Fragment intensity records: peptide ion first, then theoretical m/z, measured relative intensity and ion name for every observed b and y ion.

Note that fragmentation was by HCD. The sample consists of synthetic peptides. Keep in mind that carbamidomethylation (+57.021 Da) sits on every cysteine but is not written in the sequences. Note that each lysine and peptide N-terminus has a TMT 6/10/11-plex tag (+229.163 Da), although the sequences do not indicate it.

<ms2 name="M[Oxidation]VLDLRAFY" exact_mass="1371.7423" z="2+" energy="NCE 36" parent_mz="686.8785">
<m_z>182.0812 329.1496 377.2056 476.2740 487.2887 556.2878 589.3581 669.3719 704.3850 784.3988 897.4828 996.5513</m_z>
<intensity>2 4 3 2 1 2 2 100 13 3 4 7</intensity>
<annotation>"y1" "y2" "b1" "b2" "b6++" "y4" "b3" "y5" "b4" "y6" "y7" "y8"</annotation>
</ms2>

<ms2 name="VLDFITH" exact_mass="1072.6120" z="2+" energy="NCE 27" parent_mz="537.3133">
<m_z>156.0768 257.1244 329.2386 370.2085 442.3227 517.2769 557.3496 704.4180 745.3879 817.5021 918.5498</m_z>
<intensity>100 63 4 4 3 12 29 33 2 58 56</intensity>
<annotation>"y1" "y2" "b1" "y3" "b2" "y4" "b3" "b4" "y6" "b5" "b6"</annotation>
</ms2>

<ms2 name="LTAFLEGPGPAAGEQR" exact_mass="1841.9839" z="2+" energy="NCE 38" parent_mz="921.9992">
<m_z>175.1190 303.1775 343.2543 432.2201 441.7250 444.3019 489.2416 515.3391 560.2787 631.3158 662.4075 728.3686 775.4915 785.3900 882.4428 904.5341 939.4643 961.5556 1058.6084 1068.5068 1115.6299 1181.5909 1283.7197 1328.6593 1354.7568 1399.6964 1500.7441 1540.8209 1668.8794</m_z>
<intensity>43 79 100 3 2 70 14 81 11 3 73 12 37 6 26 40 78 24 1 22 9 21 3 15 2 12 17 1 1</intensity>
<annotation>"y1" "y2" "b1" "y3" "y9++" "b2" "y4" "b3" "y5" "y6" "b4" "y7" "b5" "y8" "y9" "b6" "y10" "b7" "b8" "y11" "b9" "y12" "b11" "y13" "b12" "y14" "y15" "b14" "b15"</annotation>
</ms2>

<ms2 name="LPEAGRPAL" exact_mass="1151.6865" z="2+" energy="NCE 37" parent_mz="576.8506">
<m_z>132.1019 203.1390 300.1918 343.2543 405.7271 427.2583 440.3070 456.2929 475.7847 513.3143 569.3496 584.3515 640.3867 713.3940 810.4468</m_z>
<intensity>2 3 21 83 4 41 1 1 2 3 23 25 8 5 100</intensity>
<annotation>"y1" "y2" "y3" "b1" "y8++" "b6++" "b2" "y4" "b7++" "y5" "b3" "y6" "b4" "y7" "y8"</annotation>
</ms2>

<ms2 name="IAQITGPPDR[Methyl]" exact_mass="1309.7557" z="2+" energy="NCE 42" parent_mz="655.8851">
<m_z>189.1346 304.1616 343.2543 401.2143 414.2914 498.2671 542.3500 555.2885 655.4340 756.4817 769.4203 813.5032 897.4789 968.5160 1122.6356</m_z>
<intensity>100 2 49 4 39 15 78 17 23 16 11 29 8 29 3</intensity>
<annotation>"y1" "y2" "b1" "y3" "b2" "y4" "b3" "y5" "b4" "b5" "y7" "b6" "y8" "y9" "b9"</annotation>
</ms2>

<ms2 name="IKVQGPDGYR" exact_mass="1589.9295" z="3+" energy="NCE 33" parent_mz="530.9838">
<m_z>175.1190 343.2543 350.7597 395.2037 400.2939 464.3232 492.8340 598.8738 607.2834 624.8485 627.3845 664.3049 708.9162 792.3635 891.4319</m_z>
<intensity>23 6 13 69 13 25 13 100 4 13 25 9 14 3 3</intensity>
<annotation>"y1" "b1" "b2++" "y3" "b3++" "b4++" "b5++" "b7++" "y5" "y9++" "b8++" "y6" "b9++" "y7" "y8"</annotation>
</ms2>

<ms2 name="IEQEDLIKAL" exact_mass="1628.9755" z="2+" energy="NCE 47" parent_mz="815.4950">
<m_z>343.2543 472.2969 560.3969 600.3555 673.4810 714.4291 729.3980 786.5651 844.4250 901.5920 957.5090 1030.6345 1070.5931</m_z>
<intensity>54 53 25 19 10 1 13 6 100 2 18 1 6</intensity>
<annotation>"b1" "b2" "y3" "b3" "y4" "b8++" "b4" "y5" "b5" "y6" "b6" "y7" "b7"</annotation>
</ms2>

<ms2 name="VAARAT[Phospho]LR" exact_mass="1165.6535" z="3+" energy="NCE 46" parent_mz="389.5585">
<m_z>175.1190 288.2030 314.2106 329.2386 400.2757 471.3128 698.4510</m_z>
<intensity>100 27 34 85 84 28 6</intensity>
<annotation>"y1" "y2" "b4++" "b1" "b2" "b3" "b5"</annotation>
</ms2>